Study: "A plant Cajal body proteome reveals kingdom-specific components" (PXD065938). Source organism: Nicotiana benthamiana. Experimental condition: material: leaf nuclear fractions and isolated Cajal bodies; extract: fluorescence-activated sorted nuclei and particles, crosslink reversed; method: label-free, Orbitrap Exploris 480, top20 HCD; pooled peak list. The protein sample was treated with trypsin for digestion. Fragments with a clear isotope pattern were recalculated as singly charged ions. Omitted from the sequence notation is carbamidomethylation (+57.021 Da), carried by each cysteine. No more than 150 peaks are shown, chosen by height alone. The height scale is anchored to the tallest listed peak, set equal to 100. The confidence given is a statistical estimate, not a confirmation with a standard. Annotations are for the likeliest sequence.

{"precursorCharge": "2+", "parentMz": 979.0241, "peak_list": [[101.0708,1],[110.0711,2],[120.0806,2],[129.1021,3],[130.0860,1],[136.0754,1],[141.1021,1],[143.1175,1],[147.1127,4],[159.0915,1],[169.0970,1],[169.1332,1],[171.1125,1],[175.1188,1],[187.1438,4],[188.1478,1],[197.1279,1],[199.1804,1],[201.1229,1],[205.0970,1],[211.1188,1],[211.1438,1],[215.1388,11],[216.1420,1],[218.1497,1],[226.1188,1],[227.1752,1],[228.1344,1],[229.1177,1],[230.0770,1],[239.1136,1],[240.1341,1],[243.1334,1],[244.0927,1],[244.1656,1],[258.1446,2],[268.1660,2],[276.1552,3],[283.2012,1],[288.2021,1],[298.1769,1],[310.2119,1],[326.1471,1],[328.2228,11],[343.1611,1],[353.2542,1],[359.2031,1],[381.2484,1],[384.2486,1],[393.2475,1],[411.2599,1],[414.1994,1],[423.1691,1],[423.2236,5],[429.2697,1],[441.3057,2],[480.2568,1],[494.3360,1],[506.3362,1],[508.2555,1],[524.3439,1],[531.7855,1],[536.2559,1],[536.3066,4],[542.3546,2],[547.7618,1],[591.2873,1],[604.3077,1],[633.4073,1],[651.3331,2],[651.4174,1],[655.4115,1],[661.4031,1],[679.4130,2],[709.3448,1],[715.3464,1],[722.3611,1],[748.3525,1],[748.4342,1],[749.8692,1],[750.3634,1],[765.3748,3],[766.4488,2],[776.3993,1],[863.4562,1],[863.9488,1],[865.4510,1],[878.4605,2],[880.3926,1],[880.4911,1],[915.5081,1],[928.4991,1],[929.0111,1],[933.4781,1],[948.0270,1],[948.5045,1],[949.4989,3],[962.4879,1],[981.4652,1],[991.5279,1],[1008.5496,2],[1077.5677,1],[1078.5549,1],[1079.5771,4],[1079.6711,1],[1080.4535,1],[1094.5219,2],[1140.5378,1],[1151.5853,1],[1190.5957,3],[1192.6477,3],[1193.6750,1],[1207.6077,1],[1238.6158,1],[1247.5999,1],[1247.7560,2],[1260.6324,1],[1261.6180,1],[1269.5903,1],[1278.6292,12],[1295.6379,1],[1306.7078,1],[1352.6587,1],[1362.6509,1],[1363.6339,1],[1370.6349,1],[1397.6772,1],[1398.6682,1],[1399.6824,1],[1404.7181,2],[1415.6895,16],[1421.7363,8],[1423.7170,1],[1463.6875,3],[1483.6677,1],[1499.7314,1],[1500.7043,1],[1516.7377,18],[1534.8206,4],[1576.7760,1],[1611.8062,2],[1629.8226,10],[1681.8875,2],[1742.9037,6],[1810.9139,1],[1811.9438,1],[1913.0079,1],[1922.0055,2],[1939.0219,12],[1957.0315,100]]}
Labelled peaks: 101.0708 = immonium Q | 110.0711 = immonium H | 120.0806 = immonium F | 129.1021 = y1-H2O | 130.0860 = y1-NH3 | 147.1127 = y1 | 187.1438 = a2 | 188.1478 = a2 isotope | 197.1279 = b2-H2O | 199.1804 = int. LI-CO | 201.1229 = int. DL-CO | 211.1188 = int. TH-CO | 215.1388 = b2 | 216.1420 = b2 isotope | 227.1752 = int. LI | 228.1344 = int. LN | 229.1177 = int. DL | 230.0770 = int. ND | 239.1136 = int. TH | 258.1446 = y2-H2O | 276.1552 = y2 | 310.2119 = b3-H2O | 326.1471 = int. THS | 328.2228 = b3 | 343.1611 = int. LND | 414.1994 = int. ALND | 423.2236 = y3 | 441.3057 = b4 | 524.3439 = b5-H2O | 531.7855 = b10-NH3²⁺ | 536.3066 = y4 | 542.3546 = b5 | 651.3331 = y5 | 651.4174 = a6 | 661.4031 = b6-H2O | 679.4130 = b6 | 748.3525 = y6-NH3 | 748.4342 = b7-H2O | 749.8692 = y13-H2O²⁺ | 765.3748 = y6 | 766.4488 = b7 | 863.4562 = b8-NH3 | 878.4605 = y7 | 880.4911 = b8 | 928.4991 = y16²⁺ | 949.4989 = y8 | 991.5279 = b9-NH3 | 1008.5496 = b9 | 1079.5771 = b10 | 1278.6292 = y11 | 1306.7078 = b12 | 1397.6772 = y12-H2O | 1404.7181 = b13-NH3 | 1415.6895 = y12 | 1421.7363 = b13 | 1516.7377 = y13 | 1534.8206 = b14 | 1611.8062 = y14-H2O | 1629.8226 = y14 | 1681.8875 = b15 | 1742.9037 = y15 | 1957.0315 = parent
Candidate sequences:
* TLIITHSNQALNDLFEK - high
Precursor error: +1.0 ppm; Cleavages seen: 16 of 16; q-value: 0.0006; Measured neutral mass: 1956.034 Da